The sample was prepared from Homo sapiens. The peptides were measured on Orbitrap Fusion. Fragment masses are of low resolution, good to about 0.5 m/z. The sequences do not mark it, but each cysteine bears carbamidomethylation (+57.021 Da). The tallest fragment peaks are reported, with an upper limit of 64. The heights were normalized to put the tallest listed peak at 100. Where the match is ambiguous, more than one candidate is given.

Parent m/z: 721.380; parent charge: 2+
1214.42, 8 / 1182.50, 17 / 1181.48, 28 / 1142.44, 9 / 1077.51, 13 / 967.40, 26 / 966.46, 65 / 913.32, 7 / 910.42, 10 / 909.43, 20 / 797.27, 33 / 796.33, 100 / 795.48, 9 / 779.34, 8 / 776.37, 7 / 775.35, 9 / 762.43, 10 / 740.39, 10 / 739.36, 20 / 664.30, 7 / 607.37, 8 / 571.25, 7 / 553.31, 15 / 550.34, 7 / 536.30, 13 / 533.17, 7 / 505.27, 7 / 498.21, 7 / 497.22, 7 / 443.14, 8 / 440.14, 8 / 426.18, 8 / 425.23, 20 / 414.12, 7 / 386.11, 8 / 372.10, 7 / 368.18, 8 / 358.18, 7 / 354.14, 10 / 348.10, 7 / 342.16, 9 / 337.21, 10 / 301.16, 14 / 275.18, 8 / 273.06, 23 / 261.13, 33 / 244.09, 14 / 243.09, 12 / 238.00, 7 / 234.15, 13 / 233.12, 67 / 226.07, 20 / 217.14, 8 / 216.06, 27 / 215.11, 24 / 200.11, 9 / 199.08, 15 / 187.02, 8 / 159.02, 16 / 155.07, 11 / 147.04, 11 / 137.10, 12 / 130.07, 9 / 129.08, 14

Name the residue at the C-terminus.
Lysine (K)

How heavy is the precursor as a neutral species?
Take the m/z, subtract 1.00728, multiply what remains by 2, and you get 1440.745 Da.

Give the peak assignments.
mz,ion
137.10,y1-18
155.07,y1
226.07,y2
233.12,a2
243.09,b2-18
244.09,b2-17
261.13,b2
337.21,y3-17
348.10,b3
354.14,y3
425.23,y4
426.18,y4 iso1
505.27,a5
533.17,b5
536.30,y5-17
553.31,y5
664.30,y6-18
739.36,y7
740.39,y7 iso1
779.34,y8-17
796.33,y8
797.27,y8 iso1
909.43,y9
910.42,y9 iso1
966.46,y10
967.40,y10 iso1
1077.51,y11-17
1181.48,y12
1182.50,y12 iso1

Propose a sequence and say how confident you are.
{"LFSQGIGGEQAQAK(+8)": "99%"}

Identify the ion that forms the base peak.
That's y8 at m/z 796.33, in other words the last 8 residues (GGEQAQAK), charge 1+.

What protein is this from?
Conserved oligomeric Golgi complex subunit 4 (COG4, Q9H9E3), residues 572 to 585.